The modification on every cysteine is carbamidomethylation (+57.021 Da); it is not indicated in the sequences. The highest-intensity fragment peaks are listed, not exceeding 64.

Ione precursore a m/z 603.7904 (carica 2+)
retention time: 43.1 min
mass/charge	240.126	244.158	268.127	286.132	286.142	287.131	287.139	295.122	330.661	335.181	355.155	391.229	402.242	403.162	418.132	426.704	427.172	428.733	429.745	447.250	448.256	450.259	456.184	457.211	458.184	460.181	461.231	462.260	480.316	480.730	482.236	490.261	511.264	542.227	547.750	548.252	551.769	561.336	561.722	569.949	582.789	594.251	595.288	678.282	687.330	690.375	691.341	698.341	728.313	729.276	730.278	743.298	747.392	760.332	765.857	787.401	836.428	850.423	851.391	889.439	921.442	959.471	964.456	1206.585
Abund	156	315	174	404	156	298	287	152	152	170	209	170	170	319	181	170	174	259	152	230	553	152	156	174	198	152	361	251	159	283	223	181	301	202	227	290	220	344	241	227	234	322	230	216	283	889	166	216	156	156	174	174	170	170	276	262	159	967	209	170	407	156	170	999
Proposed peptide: ADVACELGFPK
P(correct): 0.99
Modified residues: only the fixed ones
Calculated monoisotopic mass: 1205.5751 Da
Precursor error: -7.3 ppm
Bond coverage: 6 of 10
Precursor neutral mass: 1205.566 Da
Fragment ions: prec 1206.585 | y7 850.423 | y6 690.375 | y4 448.256 | y8 921.442 | y8++ 461.231 | y5 561.336 | CEL internal 403.162 | prec-NH3++ 595.288 | b3-H2O 268.127 | y3 391.229 | b3 286.142 | VACE internal 460.181

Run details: Protease used: trypsin.